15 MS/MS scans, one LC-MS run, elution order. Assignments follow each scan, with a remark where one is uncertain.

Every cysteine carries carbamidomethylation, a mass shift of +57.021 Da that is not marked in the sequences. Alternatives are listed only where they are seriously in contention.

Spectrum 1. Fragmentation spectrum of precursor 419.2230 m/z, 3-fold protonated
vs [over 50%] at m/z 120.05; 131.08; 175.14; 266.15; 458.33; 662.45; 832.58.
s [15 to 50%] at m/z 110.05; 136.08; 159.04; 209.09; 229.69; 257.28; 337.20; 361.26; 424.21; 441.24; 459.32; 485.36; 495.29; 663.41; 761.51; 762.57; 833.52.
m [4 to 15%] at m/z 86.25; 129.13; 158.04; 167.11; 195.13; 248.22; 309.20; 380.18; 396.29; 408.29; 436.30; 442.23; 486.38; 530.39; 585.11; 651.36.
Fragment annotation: 131.08 is a2, 458.33 is y4, 120.05 is imm. F, 832.58 is y8, 662.45 is y6, 175.14 is y1, 361.26 is y3, 110.05 is imm. H, 761.51 is y7, 229.69 is y4^2, 159.04 is b2, 459.32 is y4 M+1, 762.57 is y7 M+1, 833.52 is y8 M+1, 663.41 is y6 M+1, 495.29 is b6, 424.21 is b5, 257.28 is y2-NH3, 485.36 is y9^2, 585.11 is y12^2, 651.36 is b8, 396.29 is a5, 248.22 is b6^2
Potential peptides:
* SAAGHAVGFPSVR, 99%
Formula: C55H86N18O16; Share of listed intensity explained: 77%; Source protein: Uncharacterized protein (TGME49_226990, S8EXS4); Position in protein: 96-108

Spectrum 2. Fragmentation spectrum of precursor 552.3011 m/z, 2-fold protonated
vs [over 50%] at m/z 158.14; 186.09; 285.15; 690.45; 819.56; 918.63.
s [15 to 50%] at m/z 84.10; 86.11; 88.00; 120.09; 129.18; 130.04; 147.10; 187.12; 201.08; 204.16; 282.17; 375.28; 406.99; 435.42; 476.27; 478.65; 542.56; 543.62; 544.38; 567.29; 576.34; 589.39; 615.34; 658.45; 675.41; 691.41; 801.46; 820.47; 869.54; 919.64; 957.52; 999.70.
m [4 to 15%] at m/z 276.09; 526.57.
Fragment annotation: 158.14 is a2, 186.09 is b2, 819.56 is y7, 918.63 is y8, 690.45 is y6, 285.15 is b3, 820.47 is y7 M+1, 476.27 is y4, 129.18 is y1-H2O, 86.11 is imm. L/I, 543.62 is parent-H2O^2, 147.10 is y1, 919.64 is y8 M+1, 589.39 is y5, 375.28 is y3, 691.41 is y6 M+1, 957.52 is b9, 276.09 is y2
Potential peptides:
* NAVETITVEK, 99%
Formula: C47H82N12O18; Share of listed intensity explained: 61%; Source protein: Inner membrane complex protein IMC2A (IMC2A, S8G6H2); Position in protein: 372-381

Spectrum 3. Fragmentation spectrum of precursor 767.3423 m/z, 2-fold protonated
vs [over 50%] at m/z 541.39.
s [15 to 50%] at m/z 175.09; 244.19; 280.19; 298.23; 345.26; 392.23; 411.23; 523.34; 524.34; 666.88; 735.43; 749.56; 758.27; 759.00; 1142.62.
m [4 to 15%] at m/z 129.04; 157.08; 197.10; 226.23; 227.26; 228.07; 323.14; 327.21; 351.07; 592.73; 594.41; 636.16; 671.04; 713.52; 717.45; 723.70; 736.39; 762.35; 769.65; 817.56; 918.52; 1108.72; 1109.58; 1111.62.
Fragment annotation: 541.39 is b4-H2O, 392.23 is y3, 758.27 is parent-H2O^2, 1142.62 is b9, 175.09 is y1, 717.45 is y6, 817.56 is b6
Potential peptides:
* REWSEEPIDCGR, 90%
Formula: C63H96N20O23S; Share of listed intensity explained: 28%; Source protein: Transmembrane protein (TGME49_258870, S8F787); Position in protein: 501-512

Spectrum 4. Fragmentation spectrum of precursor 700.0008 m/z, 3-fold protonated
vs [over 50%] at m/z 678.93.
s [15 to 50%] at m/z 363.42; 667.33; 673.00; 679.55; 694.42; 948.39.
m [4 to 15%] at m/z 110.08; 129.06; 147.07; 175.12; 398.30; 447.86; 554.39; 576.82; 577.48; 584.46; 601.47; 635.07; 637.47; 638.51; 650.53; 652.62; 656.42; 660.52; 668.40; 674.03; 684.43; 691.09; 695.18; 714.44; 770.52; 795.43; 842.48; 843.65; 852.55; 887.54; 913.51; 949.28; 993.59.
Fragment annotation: 694.42 is parent-H2O^3, 667.33 is y5, 842.48 is b7, 714.44 is b6, 601.47 is b5, 913.51 is b8, 175.12 is y1, 652.62 is b11^2, 843.65 is b7 M+1, 398.30 is y6^2, 795.43 is y6
Potential peptides:
* SRLDELQAQM[+15.9949]DKYEAER, 90%
Formula: C86H140N26O33S; Share of listed intensity explained: 25%; Source protein: Brf1p family coiled coil protein (TGME49_232440, A0A125YMJ4); Position in protein: 75-91

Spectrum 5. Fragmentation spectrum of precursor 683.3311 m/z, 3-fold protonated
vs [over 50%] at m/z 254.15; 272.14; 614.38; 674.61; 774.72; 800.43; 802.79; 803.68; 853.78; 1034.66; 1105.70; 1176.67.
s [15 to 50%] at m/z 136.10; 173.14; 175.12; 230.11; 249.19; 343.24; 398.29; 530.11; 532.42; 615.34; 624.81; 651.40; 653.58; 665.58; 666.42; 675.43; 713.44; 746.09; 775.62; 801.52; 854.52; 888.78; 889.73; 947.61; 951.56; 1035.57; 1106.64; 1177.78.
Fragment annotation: 272.14 is b3, 614.38 is y5, 853.78 is y18^2, 800.43 is y7, 1034.66 is y9, 774.72 is y16^2, 802.79 is y17^2, 1105.70 is y10, 1176.67 is y11, 175.12 is y1, 801.52 is y7 M+1, 888.78 is y19^2, 746.09 is y15^2, 1106.64 is y10 M+1, 947.61 is y8, 343.24 is b4, 1035.57 is y9 M+1, 653.58 is y12^2, 1177.78 is y11 M+1, 624.81 is b15^2, 713.44 is y6
Potential peptides:
* ASLATGGGAGEAASFSVSSQHR, 99%
Formula: C84H134N28O32; Share of listed intensity explained: 58%; Source protein: Centrosomal protein of 44 kDa (TGME49_313790, S8G2T0); Position in protein: 624-645

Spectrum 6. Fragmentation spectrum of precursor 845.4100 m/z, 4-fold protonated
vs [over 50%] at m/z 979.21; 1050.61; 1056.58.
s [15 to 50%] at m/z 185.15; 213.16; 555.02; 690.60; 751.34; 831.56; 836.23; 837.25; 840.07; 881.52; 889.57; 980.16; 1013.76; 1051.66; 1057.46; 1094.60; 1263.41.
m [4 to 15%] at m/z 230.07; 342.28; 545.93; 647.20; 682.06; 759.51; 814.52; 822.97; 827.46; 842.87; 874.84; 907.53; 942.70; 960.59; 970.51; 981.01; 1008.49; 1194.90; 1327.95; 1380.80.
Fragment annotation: 1056.58 is y30^3, 979.21 is y18^2, 1050.61 is y9, 185.15 is a2, 1051.66 is y9 M+1, 213.16 is b2, 831.56 is y15^2, 751.34 is y6, 1263.41 is y24^2, 1194.90 is y23^2, 342.28 is b3, 759.51 is y13^2, 1327.95 is y25^2, 1380.80 is y12
Potential peptides:
* VLEVNAVEHGSSTVPVVGSHDNTPSDEANYVR, 90%
Formula: C143H224N42O53; Share of listed intensity explained: 50%; Source protein: START domain-containing protein (TGME49_228130, S8G6G5); Position in protein: 84-115

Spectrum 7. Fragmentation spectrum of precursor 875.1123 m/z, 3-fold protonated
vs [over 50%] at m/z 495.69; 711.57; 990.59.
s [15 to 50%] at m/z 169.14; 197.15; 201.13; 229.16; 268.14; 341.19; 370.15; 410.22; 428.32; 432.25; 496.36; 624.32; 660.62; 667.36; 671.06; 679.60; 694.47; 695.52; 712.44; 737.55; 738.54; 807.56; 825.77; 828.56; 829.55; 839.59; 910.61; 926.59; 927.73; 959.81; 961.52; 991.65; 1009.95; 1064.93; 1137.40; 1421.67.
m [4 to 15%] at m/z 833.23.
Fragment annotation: 990.59 is y10, 495.69 is y10^2, 711.57 is b14^2, 432.25 is y4, 991.65 is y10 M+1, 910.61 is y19^2, 1421.67 is b14, 1009.95 is y21^2
Potential peptides:
* DSQFQTPALHAAGPLVPGSM[+15.9949]GLPTSK, 60%
* something unlisted, 40%

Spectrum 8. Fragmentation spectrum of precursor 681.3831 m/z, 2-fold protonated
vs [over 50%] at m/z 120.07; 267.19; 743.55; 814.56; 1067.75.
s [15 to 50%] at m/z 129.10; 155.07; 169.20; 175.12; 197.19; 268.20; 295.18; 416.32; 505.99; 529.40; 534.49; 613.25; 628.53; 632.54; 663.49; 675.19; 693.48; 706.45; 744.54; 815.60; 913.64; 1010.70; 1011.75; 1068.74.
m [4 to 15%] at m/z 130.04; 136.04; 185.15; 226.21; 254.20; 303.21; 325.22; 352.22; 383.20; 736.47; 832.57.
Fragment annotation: 1067.75 is y10, 814.56 is y7, 267.19 is a2, 743.55 is y6, 505.99 is y9^2, 1068.74 is y10 M+1, 628.53 is y5, 815.60 is y7 M+1, 1010.70 is y9, 913.64 is y8, 529.40 is y4, 744.54 is y6 M+1, 706.45 is a7, 1011.75 is y9 M+1, 175.12 is y1, 295.18 is b2, 534.49 is y10^2, 416.32 is y3, 303.21 is y2, 352.22 is b3
Potential peptides:
* FFGPVADVLLQR, 99%
Formula: C65H100N16O16; Share of listed intensity explained: 64%; Source protein: Uncharacterized protein (TGME49_227990, S8G6E6); Position in protein: 830-841

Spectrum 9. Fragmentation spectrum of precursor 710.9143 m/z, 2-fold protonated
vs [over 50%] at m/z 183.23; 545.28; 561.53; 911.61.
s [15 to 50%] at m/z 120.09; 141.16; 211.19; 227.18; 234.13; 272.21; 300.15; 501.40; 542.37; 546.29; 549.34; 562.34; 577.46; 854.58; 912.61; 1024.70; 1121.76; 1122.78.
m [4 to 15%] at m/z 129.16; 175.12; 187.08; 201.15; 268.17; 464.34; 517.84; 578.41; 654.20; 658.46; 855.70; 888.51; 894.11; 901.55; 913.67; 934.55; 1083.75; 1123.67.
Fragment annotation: 561.53 is y11^2, 545.28 is y5, 911.61 is y9, 912.61 is y9 M+1, 1121.76 is y11, 300.15 is b2, 1122.78 is y11 M+1, 272.21 is a2, 854.58 is y8, 546.29 is y5 M+1, 1024.70 is y10, 234.13 is y2, 549.34 is b5-H2O, 855.70 is y8 M+1, 658.46 is y6, 129.16 is y1-H2O
Potential peptides:
* LWPLGPVIPVDSK, 99%
Formula: C69H109N15O17; Share of listed intensity explained: 57%; Source protein: Endonuclease/exonuclease/phosphatase family protein (TGME49_293190, A0A125YFF2); Position in protein: 401-413

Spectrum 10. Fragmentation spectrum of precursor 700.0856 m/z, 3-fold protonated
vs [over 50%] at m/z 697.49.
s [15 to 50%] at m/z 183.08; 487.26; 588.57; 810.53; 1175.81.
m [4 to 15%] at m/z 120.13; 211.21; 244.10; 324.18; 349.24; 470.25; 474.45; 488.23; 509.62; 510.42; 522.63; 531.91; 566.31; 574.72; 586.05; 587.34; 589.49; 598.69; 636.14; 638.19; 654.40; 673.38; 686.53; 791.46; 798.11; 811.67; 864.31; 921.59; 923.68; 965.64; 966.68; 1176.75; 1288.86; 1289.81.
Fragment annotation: 697.49 is y7, 487.26 is y5, 588.57 is b11^2, 1175.81 is b11, 810.53 is y8, 1288.86 is b12, 531.91 is b10^2, 965.64 is b9, 1176.75 is b11 M+1, 636.14 is b12-H2O^2, 923.68 is y9, 811.67 is y8 M+1, 654.40 is b6, 474.45 is b9-H2O^2, 470.25 is y5-NH3, 349.24 is y7^2, 244.10 is y5^2
Potential peptides:
* TGPEIRPLTPLLLPLPGSAR, 90%
Formula: C96H164N26O26; Share of listed intensity explained: 55%; Source protein: HECT-domain (Ubiquitin-transferase) domain-containing protein (TGME49_280660, S8GMU2); Position in protein: 15391-15410

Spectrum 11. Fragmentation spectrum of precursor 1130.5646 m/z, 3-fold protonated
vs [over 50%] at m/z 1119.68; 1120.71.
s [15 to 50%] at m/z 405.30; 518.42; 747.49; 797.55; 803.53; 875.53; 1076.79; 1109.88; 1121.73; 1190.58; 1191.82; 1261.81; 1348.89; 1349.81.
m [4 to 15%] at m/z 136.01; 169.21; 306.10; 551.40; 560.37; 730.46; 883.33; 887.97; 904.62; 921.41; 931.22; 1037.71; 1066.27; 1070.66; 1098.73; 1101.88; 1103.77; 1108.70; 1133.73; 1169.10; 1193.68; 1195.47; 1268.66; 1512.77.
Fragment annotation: 1119.68 is y11, 1120.71 is y11 M+1, 1348.89 is y14, 797.55 is b15^2, 1190.58 is y12, 747.49 is y8, 405.30 is b4, 1261.81 is y13, 1349.81 is y14 M+1, 518.42 is b5, 875.53 is y9, 931.22 is b18-H2O^2, 1108.70 is b10, 1037.71 is b9, 904.62 is b17^2, 1101.88 is y32^3, 730.46 is y8-NH3, 560.37 is y11^2
Potential peptides:
* SAFVIFKDEASAQQALTAYSAAPFQGTQSAAGR, 90%
Formula: C150H229N41O49; Share of listed intensity explained: 59%; Source protein: RNA recognition motif-containing protein (TGME49_218600, S8G8S2); Position in protein: 205-237

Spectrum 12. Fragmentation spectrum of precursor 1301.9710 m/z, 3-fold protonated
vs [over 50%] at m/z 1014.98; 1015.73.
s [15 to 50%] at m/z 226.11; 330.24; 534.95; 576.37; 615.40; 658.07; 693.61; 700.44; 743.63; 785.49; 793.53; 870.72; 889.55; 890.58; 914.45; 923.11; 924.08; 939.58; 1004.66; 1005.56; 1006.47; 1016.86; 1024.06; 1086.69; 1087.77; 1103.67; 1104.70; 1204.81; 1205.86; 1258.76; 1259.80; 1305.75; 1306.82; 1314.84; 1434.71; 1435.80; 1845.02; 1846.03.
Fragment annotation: 1004.66 is y9, 889.55 is y8, 1204.81 is y11, 700.44 is b6, 576.37 is y5, 939.58 is b9, 785.49 is y7-NH3, 1305.75 is y12, 1005.56 is y9 M+1, 1103.67 is y10, 1434.71 is y13, 1086.69 is b10, 1435.80 is y13 M+1, 890.58 is y8 M+1, 1104.70 is y10 M+1, 1306.82 is y12 M+1, 1205.86 is y11 M+1, 1087.77 is b10 M+1, 330.24 is b3, 534.95 is b10-H2O^2
Potential peptides:
* EEALKEPAAM[+15.9949]VAAVTATVWQQNDETTVDSLLSQGER, 90%
Formula: C165H267N45O62S; Share of listed intensity explained: 44%; Source protein: Rhoptry protein 5B (ROP5B, I7B1I2); Position in protein: 197-232

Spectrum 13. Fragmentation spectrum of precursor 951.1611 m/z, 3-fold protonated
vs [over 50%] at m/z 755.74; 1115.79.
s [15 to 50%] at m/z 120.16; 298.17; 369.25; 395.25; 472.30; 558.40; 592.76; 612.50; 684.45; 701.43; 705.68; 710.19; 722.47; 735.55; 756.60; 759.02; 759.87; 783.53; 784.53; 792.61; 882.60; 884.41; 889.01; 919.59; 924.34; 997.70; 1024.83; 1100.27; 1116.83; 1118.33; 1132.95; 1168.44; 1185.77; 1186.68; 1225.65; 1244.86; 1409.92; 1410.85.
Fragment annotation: 755.74 is y15^2, 1115.79 is y11, 735.55 is y7, 783.53 is b6, 1116.83 is y11 M+1, 1225.65 is b10-H2O, 919.59 is y9, 369.25 is y3, 884.41 is b7, 120.16 is imm. F, 784.53 is b6 M+1, 1244.86 is y12, 558.40 is y11^2
Potential peptides:
* YYQAQETPFDVPPAEPVAIPVAVPPR, 90%
Formula: C134H199N31O38; Share of listed intensity explained: 43%; Source protein: Transmembrane protein (TGME49_305270, S8GG18); Position in protein: 120-145

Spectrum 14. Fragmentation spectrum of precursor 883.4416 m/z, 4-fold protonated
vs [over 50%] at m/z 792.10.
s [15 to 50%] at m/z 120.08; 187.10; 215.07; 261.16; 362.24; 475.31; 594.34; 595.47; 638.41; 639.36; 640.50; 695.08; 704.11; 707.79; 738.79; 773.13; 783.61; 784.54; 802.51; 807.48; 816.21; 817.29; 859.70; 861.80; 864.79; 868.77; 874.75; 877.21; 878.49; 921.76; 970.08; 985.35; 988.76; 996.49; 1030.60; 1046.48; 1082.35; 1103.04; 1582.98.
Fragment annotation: 792.10 is y14^2, 362.24 is b3, 802.51 is y6, 1582.98 is y14, 738.79 is y19^3, 187.10 is a2, 120.08 is imm. F, 639.36 is y5, 475.31 is b4, 638.41 is b5, 707.79 is y12^2, 215.07 is b2
Potential peptides:
* TIFLYPAPQAESPIM[+15.9949]CIPAADAQVQYVVEHR, 90%
Formula: C159H244N40O47S2; Share of listed intensity explained: 37%; Source protein: PH domain-containing protein (TGME49_202120, S8GEJ5); Position in protein: 1093-1123

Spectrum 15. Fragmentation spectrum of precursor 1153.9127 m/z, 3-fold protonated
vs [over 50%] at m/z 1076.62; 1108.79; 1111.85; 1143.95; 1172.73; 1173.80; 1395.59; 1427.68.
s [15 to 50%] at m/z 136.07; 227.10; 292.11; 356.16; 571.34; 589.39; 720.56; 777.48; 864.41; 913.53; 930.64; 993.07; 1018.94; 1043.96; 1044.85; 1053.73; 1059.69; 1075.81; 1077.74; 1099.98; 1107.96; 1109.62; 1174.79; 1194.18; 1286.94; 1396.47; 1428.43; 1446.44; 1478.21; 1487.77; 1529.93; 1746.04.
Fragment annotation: 1172.73 is y10, 1427.68 is y26^2 or b27^2, 1143.95 is y21^2, 1173.80 is y10 M+1, 1107.96 is y20^2, 589.39 is b6-H2O or y5-H2O, 1075.81 is y9 or b10, 1478.21 is y27^2, 720.56 is y6, 136.07 is imm. Y, 292.11 is b3, 1059.69 is y19^2
Potential peptides:
* AYGLTTPEEIVAPSLM[+15.9949]AQNATLPFAHIDM[+15.9949]LGR, 90%
Formula: C153H243N39O48S2; Share of listed intensity explained: 31%; Source protein: NAD/NADP octopine/nopaline dehydrogenase, alpha-helical domain-containing protein (TGME49_290200, A0A125YGZ5); Position in protein: 401-432

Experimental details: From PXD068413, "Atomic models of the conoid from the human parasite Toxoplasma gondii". Sample organism: Toxoplasma gondii. Protease: trypsin. The mass spectrometer was Orbitrap Eclipse. Low-resolution MS/MS; allow 0.5 m/z on fragment masses.